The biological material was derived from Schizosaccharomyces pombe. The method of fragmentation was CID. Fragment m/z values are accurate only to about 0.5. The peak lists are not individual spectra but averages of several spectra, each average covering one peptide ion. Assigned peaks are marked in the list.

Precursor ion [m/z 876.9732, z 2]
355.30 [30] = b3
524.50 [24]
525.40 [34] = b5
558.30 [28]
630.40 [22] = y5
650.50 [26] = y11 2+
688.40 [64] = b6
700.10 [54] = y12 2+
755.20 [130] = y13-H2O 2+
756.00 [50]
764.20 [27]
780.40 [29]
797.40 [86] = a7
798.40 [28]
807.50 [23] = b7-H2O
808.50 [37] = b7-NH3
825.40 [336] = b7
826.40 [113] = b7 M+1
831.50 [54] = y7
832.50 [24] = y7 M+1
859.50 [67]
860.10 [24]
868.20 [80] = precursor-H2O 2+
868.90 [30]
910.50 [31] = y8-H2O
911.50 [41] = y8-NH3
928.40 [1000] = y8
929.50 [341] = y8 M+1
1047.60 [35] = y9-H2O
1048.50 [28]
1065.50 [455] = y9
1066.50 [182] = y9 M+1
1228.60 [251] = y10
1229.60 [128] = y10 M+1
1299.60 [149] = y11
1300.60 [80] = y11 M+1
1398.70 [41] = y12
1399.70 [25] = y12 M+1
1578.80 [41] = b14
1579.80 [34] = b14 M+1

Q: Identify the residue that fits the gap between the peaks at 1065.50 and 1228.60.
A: Gap: 163.10 | Match: tyrosine (Y) | Residue mass: 163.06

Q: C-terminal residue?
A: Arginine, symbol R.

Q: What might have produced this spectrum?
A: IIQVAYHPSNNELVR
Estimated confidence: firm, 99%

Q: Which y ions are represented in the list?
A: y5, y7, y8, y9, y10, y11 and y12.

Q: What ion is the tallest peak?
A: Peak m/z 928.40 -> y8: the last 8 residues (PSNNELVR), charge 1+.